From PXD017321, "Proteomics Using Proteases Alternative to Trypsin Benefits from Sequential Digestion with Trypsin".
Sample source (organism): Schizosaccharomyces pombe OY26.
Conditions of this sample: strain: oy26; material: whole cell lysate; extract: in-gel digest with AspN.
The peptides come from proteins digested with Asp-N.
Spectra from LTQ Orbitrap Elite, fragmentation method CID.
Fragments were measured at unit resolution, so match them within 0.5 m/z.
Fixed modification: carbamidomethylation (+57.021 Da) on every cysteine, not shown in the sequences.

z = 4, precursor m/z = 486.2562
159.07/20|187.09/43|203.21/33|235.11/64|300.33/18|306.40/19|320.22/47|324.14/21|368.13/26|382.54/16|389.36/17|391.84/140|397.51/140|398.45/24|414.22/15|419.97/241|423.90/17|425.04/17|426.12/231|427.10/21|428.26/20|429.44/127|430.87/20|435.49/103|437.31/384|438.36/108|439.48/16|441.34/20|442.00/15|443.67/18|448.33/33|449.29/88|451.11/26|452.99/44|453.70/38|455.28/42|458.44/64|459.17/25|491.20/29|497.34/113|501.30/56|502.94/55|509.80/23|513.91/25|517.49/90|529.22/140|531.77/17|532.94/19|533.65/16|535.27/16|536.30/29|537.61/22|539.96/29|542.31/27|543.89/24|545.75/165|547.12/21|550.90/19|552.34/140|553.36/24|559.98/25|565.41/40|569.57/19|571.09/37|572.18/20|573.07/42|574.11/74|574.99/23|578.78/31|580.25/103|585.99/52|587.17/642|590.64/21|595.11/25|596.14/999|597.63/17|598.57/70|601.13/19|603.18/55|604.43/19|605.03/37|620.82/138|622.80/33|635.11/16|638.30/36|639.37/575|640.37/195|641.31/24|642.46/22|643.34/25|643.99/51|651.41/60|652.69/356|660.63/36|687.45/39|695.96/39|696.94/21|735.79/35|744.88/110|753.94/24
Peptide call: DALDKIRYQSLSDPHAL - confident, 99%
Monoisotopic mass: 1940.9956 Da; Matched intensity: 39%; Protein match: Heat shock protein 90 homolog (swo1, P41887); Location: 41-57; Taxon: Schizosaccharomyces pombe; Neutral mass: 1940.996 Da; Residues the ladder does not order: D1-A2, L3-S10, P14-H15, A16-L17
Ion assignments: [(203.21, "y2"), (437.31, "y4"), (552.34, "y5"), (639.37, "y6"), (187.09, "b2"), (596.14, "b10++"), (652.69, "b11++"), (435.49, "b11+++"), (438.36, "y4 isotope"), (553.36, "y5 isotope"), (640.37, "y6 isotope")]